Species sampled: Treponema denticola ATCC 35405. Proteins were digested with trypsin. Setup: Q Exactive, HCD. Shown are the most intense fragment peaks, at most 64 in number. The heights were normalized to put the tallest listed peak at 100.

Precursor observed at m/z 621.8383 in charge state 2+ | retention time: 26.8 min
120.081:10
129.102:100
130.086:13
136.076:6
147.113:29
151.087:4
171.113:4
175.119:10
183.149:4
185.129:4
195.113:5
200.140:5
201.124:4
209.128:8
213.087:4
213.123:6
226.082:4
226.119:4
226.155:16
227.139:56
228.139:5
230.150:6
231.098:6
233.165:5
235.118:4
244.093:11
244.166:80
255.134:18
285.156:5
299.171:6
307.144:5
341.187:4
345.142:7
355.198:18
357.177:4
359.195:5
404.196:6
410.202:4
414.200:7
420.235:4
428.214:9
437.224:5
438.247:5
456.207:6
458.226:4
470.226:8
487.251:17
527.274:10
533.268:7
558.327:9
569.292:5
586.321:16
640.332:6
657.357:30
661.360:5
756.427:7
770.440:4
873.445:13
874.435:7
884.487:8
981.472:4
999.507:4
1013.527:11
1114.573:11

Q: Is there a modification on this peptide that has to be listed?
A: No reportable modification.

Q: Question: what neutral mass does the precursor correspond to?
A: 1241.662 Da, from (m/z − 1.00728) × 2.

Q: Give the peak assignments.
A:
129.102 y1-H2O
130.086 y1-NH3
147.113 y1
171.113 int(AV)
185.129 int(IA)
213.087 int(TE-H2O)
213.123 b2-NH3
226.082 int(EN-H2O)
226.155 y2-H2O
227.139 y2-NH3
230.150 b2
231.098 int(TE)
244.093 int(EN)
244.166 y2
285.156 int(AVN)
299.171 int(NIA)
345.142 int(TEN)
355.198 y3-H2O
357.177 int(ENI)
359.195 b3
414.200 int(AVNE)
428.214 int(ENIA)
456.207 b4-NH3
458.226 int(TENI)
470.226 y4-NH3
487.251 y4
558.327 a5
569.292 b5-NH3
586.321 b5
640.332 b6-NH3
657.357 b6
756.427 b7
770.440 y7
884.487 y8
999.507 b9
1013.527 y9
1114.573 y10

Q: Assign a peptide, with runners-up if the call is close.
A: KTENIAVNEPK
Conf.: near certain, 99%